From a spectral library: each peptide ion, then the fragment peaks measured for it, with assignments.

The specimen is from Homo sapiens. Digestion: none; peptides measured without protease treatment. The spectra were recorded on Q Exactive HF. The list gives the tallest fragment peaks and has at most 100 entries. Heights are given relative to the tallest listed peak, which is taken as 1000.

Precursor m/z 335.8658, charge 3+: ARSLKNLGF
• 70.029 — 32
• 70.066 — 15
• 72.081 — 21
• 74.060 — 56
• 77.429 — 13
• 79.070 — 10
• 81.070 — 22
• 84.045 — 13
• 84.081 — 159 (immonium K-NH3)
• 84.150 — 10
• 86.097 — 621 (immonium L/I)
• 87.055 — 129 (immonium N)
• 88.039 — 42
• 101.060 — 12
• 102.091 — 57
• 103.054 — 12
• 107.243 — 10
• 120.081 — 1000 (immonium F)
• 123.116 — 72
• 129.102 — 59
• 132.101 — 28
• 133.060 — 82
• 136.076 — 19
• 140.118 — 32
• 141.101 — 26
• 143.094 — 23
• 149.023 — 29
• 166.086 — 340 (y1)
• 167.055 — 17
• 171.112 — 13 (internal-LG)
• 177.102 — 42
• 183.113 — 20
• 184.634 — 15
• 193.138 — 50
• 200.138 — 71
• 200.636 — 25
• 202.106 — 47
• 208.002 — 12
• 208.107 — 31
• 209.163 — 22
• 221.048 — 15
• 223.063 — 38
• 223.108 — 54 (y2)
• 228.142 — 22 (b2)
• 237.123 — 15
• 238.984 — 25
• 239.005 — 13
• 239.058 — 15
• 243.016 — 15
• 243.152 — 14
• 278.682 — 17 (b5^2)
• 284.683 — 15
• 298.971 — 11
• 302.195 — 25
• 315.176 — 26 (b3)
• 326.697 — 49 (b6-H2O^2)
• 327.191 — 23 (b6-NH3^2)
• 341.222 — 42
• 345.234 — 14
• 355.699 — 17
• 369.731 — 21
• 375.734 — 14
• 378.249 — 68
• 383.730 — 26 (b7-NH3^2)
• 392.241 — 16 (b7^2)
• 396.223 — 16
• 398.244 — 133
• 400.262 — 31 (a4)
• 403.234 — 35
• 406.756 — 98
• 411.750 — 23 (b8-H2O^2)
• 412.241 — 28 (b8-NH3^2)
• 420.752 — 17 (b8^2)
• 428.261 — 65 (b4)
• 435.287 — 11
• 444.103 — 10
• 445.287 — 115
• 556.353 — 92 (b5)
• 578.316 — 16 (y5)
• 585.376 — 25
• 613.372 — 46
• 667.448 — 12
• 699.421 — 16
• 727.416 — 62
Posterior probability: 0.98

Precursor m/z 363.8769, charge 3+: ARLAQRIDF
• 84.045 — 80 (immonium Q-NH3)
• 84.081 — 29
• 86.097 — 556 (immonium L/I)
• 88.039 — 15 (immonium D)
• 101.071 — 50 (immonium Q)
• 103.054 — 18
• 112.087 — 39 (immonium R-NH3)
• 115.087 — 43
• 120.081 — 1000 (immonium F)
• 123.116 — 12
• 131.049 — 14
• 132.101 — 80
• 143.117 — 37
• 166.072 — 16
• 166.086 — 314 (y1)
• 169.097 — 11
• 173.127 — 10
• 186.086 — 17
• 189.123 — 32
• 192.639 — 87
• 193.139 — 25
• 200.070 — 10
• 202.107 — 10
• 211.118 — 124 (b2-NH3)
• 212.101 — 14
• 228.145 — 124 (b2)
• 229.117 — 17 (internal-ID)
• 235.107 — 20
• 243.168 — 18
• 246.075 — 21
• 251.046 — 76
• 251.112 — 12
• 255.499 — 12
• 268.139 — 21
• 281.111 — 49 (y2)
• 284.153 — 16
• 299.709 — 16
• 313.233 — 33 (a3)
• 313.707 — 28
• 314.148 — 29
• 324.202 — 12 (b3-NH3)
• 334.718 — 55
• 340.200 — 35 (b6-NH3^2)
• 341.228 — 112 (b3)
• 342.226 — 19
• 343.226 — 70
• 344.974 — 17
• 345.198 — 13
• 348.218 — 54
• 348.716 — 246 (b6^2)
• 357.223 — 247
• 372.197 — 32
• 377.685 — 12
• 384.268 — 16 (a4)
• 385.218 — 30 (internal-RID)
• 386.197 — 39
• 391.259 — 34
• 394.709 — 14
• 404.761 — 10
• 405.259 — 18 (b7^2)
• 412.265 — 54 (b4)
• 413.770 — 25
• 414.266 — 17
• 418.265 — 26
• 418.737 — 15
• 426.778 — 106
• 428.738 — 22
• 429.289 — 25
• 437.253 — 25
• 440.260 — 12
• 441.285 — 12
• 445.245 — 12
• 448.772 — 26
• 454.258 — 78 (b8-NH3^2)
• 457.254 — 30
• 462.771 — 583 (b8^2)
• 463.206 — 14
• 465.762 — 17
• 471.253 — 14
• 496.246 — 25
• 513.275 — 40 (internal-QRID)
• 540.321 — 22 (b5)
• 550.300 — 42 (y4)
• 557.351 — 25
• 567.288 — 13
• 584.314 — 26
• 644.325 — 14
• 660.347 — 17 (y5-H2O)
• 661.331 — 36 (y5-NH3)
• 678.353 — 44 (y5)
• 679.386 — 22
• 696.415 — 13 (b6)
• 697.400 — 20
• 845.432 — 18
Posterior probability: 0.99

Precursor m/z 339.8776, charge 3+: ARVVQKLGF
• 71.086 — 53
• 72.081 — 365 (immonium V)
• 73.047 — 47
• 83.050 — 23
• 83.086 — 43
• 84.045 — 62 (immonium Q-NH3)
• 84.081 — 77 (immonium K-NH3)
• 85.102 — 67
• 86.097 — 249 (immonium L/I)
• 91.058 — 120
• 92.603 — 22
• 95.087 — 25
• 97.102 — 47
• 101.071 — 26 (immonium Q)
• 102.224 — 18
• 110.071 — 29
• 111.117 — 28
• 117.102 — 27
• 118.086 — 35
• 120.081 — 115 (immonium F)
• 123.117 — 42
• 129.102 — 109
• 137.081 — 39
• 137.133 — 21
• 140.142 — 31
• 166.086 — 48 (y1)
• 171.149 — 30
• 179.067 — 30
• 181.083 — 72
• 183.099 — 110
• 199.008 — 74
• 199.647 — 134
• 202.107 — 21
• 211.119 — 62 (b2-NH3)
• 217.018 — 69
• 223.108 — 20 (y2)
• 228.145 — 118 (b2)
• 239.150 — 30
• 240.134 — 54
• 247.112 — 26
• 254.050 — 46
• 265.122 — 23
• 267.070 — 40
• 277.074 — 36
• 299.060 — 35
• 299.219 — 41 (a3)
• 313.886 — 20
• 324.986 — 40
• 327.213 — 191 (b3)
• 342.995 — 63
• 353.218 — 29
• 359.028 — 1000
• 363.964 — 20
• 370.237 — 31
• 370.745 — 22
• 404.065 — 20
• 426.282 — 49 (b4)
• 464.286 — 38 (y4)
• 465.284 — 30 (y8-NH3^2)
• 554.332 — 28
• 574.336 — 27
• 575.319 — 53 (y5-NH3)
• 761.467 — 23
Posterior probability: 0.99

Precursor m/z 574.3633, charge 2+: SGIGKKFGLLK
• 84.081 — 240 (immonium K-NH3)
• 86.097 — 1000 (immonium L/I)
• 129.102 — 412 (y1-H2O)
• 130.086 — 171 (y1-NH3)
• 147.112 — 507 (y1)
• 186.124 — 216 (internal-GK)
• 258.143 — 105 (b3)
• 260.196 — 198 (y2)
• 370.517 — 71
• 407.885 — 70
• 445.792 — 198 (y8^2)
• 485.171 — 70
• 501.309 — 84 (b10^2)
• 502.337 — 116 (y9^2)
• 531.350 — 79
• 538.604 — 64
• 565.355 — 184 (precursor-H2O^2)
• 577.369 — 133 (y5)
• 586.084 — 67
• 705.462 — 151 (y6)
• 744.477 — 184
• 759.111 — 85
• 888.529 — 104 (b9)
• 890.578 — 230 (y8)
• 891.592 — 114
• 1001.602 — 132 (b10)
• 1160.785 — 73
Posterior probability: 0.99